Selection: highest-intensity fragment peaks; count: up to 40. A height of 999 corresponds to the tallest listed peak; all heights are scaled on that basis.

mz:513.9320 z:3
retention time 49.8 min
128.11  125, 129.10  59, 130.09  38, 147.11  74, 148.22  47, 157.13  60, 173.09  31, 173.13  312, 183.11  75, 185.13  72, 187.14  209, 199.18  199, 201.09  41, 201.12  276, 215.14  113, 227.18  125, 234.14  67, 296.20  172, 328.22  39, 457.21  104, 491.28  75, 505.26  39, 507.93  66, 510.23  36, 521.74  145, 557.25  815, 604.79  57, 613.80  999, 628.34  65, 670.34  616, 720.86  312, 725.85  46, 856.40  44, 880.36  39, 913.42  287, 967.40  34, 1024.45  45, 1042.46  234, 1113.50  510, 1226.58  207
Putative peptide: VTILAEGC(nem)HGSLSK (very high)
PTMs: N-ethylmaleimide on C8; Precursor mass error: -1.4 ppm; Intensity explained: 95%; Bond coverage: 11 of 13; Precursor neutral mass: 1538.774 Da
Peaks accounted for: 613.80 [y(11)++], 557.25 [y(10)++], 670.34 [y(12)++], 1113.50 [y(10)+], 173.13 [a(2)+], 720.86 [y(13)++], 913.42 [y(8)+], 201.12 [b(2)+], 1042.46 [y(9)+], 187.14 [TI-CO internal], 1226.58 [y(11)+], 199.18 [IL-CO internal], 296.20 [b(3)-H2O+], 521.74 [y(9)++], 227.18 [IL internal], 215.14 [TI internal], 457.21 [y(8)++], 183.11 [b(2)-H2O+], 491.28 [y(5)+], 147.11 [y(1)+], 185.13 [LA internal], 234.14 [y(2)+], 507.93 [precursor-H2O+++], 628.34 [y(6)+], 157.13 [LA-CO internal], 129.10 [y(1)-H2O+], 604.79 [y(11)-H2O++], 1024.45 [y(9)-H2O+], 856.40 [y(7)+], 201.09 [AE internal], 328.22 [TIL internal], 130.09 [y(1)-NH3+], 173.09 [AE-CO internal]

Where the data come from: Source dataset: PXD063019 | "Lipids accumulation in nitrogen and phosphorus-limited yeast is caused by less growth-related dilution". Species in the dataset: Yarrowia lipolytica and Rhodotorula toruloides. Protein digestion was performed with trypsin. The fragments were produced by HCD.